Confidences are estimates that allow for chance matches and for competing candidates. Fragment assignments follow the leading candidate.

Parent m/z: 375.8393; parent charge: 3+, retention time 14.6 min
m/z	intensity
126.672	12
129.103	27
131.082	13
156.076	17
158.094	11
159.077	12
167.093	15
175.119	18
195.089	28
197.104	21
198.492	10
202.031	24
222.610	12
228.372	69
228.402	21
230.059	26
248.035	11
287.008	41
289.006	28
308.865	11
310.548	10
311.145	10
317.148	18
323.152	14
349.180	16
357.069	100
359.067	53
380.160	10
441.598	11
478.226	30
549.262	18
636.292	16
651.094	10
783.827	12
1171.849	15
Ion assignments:
mz,ion
175.119,y1
349.180,y3
478.226,y4
549.262,y5
636.292,y6
323.152,y9+++
159.077,b2
158.094,y1-NH3
380.160,b8-H2O++
131.082,a2
Likeliest peptide: ASHGHSAESSR
Est. probability: 99%
Molecular formula: C43H68N18O18; Theoretical neutral mass: 1124.4959 Da; Error: +0.2 ppm; Backbone bonds with an ion: 6 of 10; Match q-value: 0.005; Precursor neutral mass: 1124.496 Da

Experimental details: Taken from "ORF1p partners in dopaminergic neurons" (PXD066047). Species listed for the study: Homo sapiens and Mus musculus. The study identifies protein partners of endogenous LINE-1 ORF1p in differentiated dopaminergic neurons (human LUHMES and mouse MN9D) by immunoprecipitation with ORF1p antibodies versus rabbit IgG control, followed by quantitative LC-MS/MS. Sample details: material: differentiated dopaminergic neurons. The proteins underwent trypsin digestion. MS instrument: Orbitrap Exploris 480 | fragmentation: HCD.